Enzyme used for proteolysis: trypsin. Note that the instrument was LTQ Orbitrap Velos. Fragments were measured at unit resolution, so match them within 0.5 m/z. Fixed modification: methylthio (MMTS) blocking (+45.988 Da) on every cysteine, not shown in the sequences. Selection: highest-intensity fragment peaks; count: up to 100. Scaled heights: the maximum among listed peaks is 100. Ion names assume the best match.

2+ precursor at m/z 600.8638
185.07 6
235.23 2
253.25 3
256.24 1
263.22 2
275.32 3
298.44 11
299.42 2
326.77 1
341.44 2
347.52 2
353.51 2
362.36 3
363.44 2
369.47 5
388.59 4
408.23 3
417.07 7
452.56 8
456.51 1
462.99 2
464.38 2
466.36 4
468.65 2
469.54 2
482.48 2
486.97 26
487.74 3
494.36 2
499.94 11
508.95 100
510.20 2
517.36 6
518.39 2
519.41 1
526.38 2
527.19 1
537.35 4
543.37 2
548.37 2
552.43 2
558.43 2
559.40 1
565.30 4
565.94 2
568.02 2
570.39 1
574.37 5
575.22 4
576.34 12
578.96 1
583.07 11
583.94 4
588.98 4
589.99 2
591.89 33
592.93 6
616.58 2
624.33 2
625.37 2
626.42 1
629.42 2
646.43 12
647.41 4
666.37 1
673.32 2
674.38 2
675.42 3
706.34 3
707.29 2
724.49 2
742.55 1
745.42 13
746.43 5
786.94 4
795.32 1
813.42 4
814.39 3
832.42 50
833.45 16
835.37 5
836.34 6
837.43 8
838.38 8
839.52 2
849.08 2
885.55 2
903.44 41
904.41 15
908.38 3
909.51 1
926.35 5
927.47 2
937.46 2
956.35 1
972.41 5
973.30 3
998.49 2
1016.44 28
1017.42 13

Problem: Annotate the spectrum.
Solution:
- 275.32: y2
- 517.36: y4
- 646.43: y5
- 745.42: y6
- 832.42: y7
- 903.44: y8
- 452.56: y8^2+
- 1016.44: y9
- 508.95: y9^2+
- 185.07: b2
- 298.44: b3
- 813.42: b8
- 926.35: b9
- 885.55: y8-18
- 499.94: y9-18^2+
- 537.35: b6-18
- 908.38: b9-18
- 591.89: p-18^2+
- 518.39: y4 isotope
- 647.41: y5 isotope
- 746.43: y6 isotope
- 833.45: y7 isotope
- 904.41: y8 isotope
- 909.51: b9-18 isotope
- 927.47: b9 isotope
- 1017.42: y9 isotope

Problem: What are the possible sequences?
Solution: AILASVEEIKK
P(correct): 99%

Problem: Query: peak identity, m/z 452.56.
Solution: The ion y8^2+ gives the peak at m/z 452.56; it corresponds to the last 8 residues (ASVEEIKK), charge 2+.